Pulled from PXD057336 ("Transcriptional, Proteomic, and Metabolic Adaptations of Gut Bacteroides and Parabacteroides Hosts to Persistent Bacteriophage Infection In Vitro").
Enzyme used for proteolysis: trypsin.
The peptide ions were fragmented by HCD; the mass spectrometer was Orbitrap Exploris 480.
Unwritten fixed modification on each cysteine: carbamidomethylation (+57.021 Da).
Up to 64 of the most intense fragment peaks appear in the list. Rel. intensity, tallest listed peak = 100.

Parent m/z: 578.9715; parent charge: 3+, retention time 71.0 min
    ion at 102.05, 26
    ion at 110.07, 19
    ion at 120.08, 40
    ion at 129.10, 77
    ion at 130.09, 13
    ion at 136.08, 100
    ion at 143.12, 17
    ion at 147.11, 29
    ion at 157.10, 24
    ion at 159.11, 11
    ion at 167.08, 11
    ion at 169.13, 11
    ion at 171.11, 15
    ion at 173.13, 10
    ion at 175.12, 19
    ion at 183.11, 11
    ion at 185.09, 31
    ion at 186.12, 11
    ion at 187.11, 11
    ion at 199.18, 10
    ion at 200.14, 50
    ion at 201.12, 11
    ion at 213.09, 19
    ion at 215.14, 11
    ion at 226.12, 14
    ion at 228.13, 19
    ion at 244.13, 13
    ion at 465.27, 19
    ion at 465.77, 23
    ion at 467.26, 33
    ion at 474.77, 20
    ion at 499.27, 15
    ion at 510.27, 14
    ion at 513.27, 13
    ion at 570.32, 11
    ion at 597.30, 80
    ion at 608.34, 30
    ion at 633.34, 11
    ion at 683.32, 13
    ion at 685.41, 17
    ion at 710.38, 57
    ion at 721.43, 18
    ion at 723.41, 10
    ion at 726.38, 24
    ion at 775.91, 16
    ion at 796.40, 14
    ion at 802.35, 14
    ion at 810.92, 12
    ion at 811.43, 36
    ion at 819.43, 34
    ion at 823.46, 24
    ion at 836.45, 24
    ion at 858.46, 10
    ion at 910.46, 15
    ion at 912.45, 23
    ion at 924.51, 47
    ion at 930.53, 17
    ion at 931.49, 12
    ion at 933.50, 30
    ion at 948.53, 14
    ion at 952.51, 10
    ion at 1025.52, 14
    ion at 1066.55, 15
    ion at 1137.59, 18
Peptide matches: {"PSVADKANELISTYAR": "secure"}
Mods: none
Molecular formula: C75H123N21O26
Calculated monoisotopic mass: 1733.8948 Da
Error: -1.2 ppm
Explained intensity: 38%
Backbone bonds with an ion: 12 of 15
Neutral mass: 1733.893 Da
Peptide ends: one end was not made by the enzyme
Stretches of unproven order: A4-D5, T13-A15
Ion assignments:
- 102.05: imm(E)
- 136.08: imm(Y)
- 157.10: a2
- 167.08: b2-H2O
- 175.12: y1
- 185.09: b2
- 510.27: y4
- 513.27: b10++
- 597.30: y5
- 633.34: y11++
- 710.38: y6
- 726.38: y13++
- 775.91: y14++
- 810.92: y15-NH3++
- 819.43: y15++
- 823.46: y7
- 952.51: y8
- 1025.52: b10
- 1066.55: y9
- 1137.59: y10